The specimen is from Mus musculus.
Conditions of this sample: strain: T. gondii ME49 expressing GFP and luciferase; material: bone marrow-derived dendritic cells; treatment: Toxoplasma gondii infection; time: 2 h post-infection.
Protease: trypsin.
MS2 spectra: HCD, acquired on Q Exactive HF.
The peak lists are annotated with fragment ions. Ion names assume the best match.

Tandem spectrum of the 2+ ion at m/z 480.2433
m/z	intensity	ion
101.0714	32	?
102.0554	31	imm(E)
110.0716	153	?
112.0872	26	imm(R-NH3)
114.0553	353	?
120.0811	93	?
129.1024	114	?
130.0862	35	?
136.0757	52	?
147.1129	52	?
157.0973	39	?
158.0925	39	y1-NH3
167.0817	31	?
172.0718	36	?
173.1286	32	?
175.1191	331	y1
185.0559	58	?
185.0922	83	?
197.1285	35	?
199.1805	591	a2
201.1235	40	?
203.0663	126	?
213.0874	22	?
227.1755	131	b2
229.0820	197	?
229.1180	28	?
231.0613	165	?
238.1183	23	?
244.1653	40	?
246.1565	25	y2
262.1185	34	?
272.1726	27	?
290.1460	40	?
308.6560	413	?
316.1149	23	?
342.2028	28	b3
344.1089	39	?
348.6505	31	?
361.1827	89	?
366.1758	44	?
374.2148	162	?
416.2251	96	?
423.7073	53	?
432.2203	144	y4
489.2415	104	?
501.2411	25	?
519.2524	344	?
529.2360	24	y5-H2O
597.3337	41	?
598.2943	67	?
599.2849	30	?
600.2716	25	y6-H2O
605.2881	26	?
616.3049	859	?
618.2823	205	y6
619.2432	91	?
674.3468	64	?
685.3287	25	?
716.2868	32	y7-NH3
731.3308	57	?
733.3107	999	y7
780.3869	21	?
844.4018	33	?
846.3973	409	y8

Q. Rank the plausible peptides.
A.
#1 LLDADGEAR - 99%

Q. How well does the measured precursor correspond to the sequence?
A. The calculated m/z is 480.2433, so the error is +0.1 ppm.

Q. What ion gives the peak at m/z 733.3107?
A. Peak at m/z 733.3107, assigned y7: the last 7 residues (DADGEAR), charge 1+.

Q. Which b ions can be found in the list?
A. b2 and b3.

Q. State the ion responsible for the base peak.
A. It is y7 at m/z 733.3107: the last 7 residues (DADGEAR), charge 1+.